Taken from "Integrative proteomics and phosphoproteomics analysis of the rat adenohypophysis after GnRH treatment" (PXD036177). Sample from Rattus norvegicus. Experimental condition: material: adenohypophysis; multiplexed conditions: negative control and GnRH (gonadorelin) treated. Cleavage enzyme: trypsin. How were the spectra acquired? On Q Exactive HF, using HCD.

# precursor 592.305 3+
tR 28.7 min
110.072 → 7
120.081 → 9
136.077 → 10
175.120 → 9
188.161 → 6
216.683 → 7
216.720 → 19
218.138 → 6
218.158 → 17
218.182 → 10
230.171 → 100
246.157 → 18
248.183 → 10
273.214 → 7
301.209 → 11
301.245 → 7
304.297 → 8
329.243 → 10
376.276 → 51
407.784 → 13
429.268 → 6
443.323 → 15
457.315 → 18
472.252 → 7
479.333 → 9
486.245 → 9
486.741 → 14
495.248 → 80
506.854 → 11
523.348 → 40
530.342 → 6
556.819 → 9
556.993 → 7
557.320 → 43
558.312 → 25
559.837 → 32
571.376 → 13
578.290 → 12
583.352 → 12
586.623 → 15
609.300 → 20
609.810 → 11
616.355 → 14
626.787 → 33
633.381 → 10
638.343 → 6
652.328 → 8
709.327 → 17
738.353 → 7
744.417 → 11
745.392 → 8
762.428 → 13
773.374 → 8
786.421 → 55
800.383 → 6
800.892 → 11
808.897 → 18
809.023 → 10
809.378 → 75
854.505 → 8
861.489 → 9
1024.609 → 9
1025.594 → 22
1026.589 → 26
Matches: {"[TMT6plex]-AQEIDQSNDFK[TMT6plex], carrying a sodium ion in place of a proton (+21.982 Da) at an undetermined site": "90%"}
From protein: Isovaleryl-CoA dehydrogenase, mitochondrial (Ivd, P12007); Protein positions: 66-76; Measured neutral mass: 1773.893 Da
Fragment ions:
- 120.081: F immonium
- 230.171: intact tag
- 273.214: a1
- 301.209: b1
- 376.276: y1
- 429.268: b2
- 486.245: y6-H2O²⁺
- 486.741: y6-NH3²⁺
- 495.248: y6²⁺
- 523.348: y2
- 558.312: b3
- 586.623: prec-NH3³⁺
- 609.300: y8²⁺
- 786.421: b5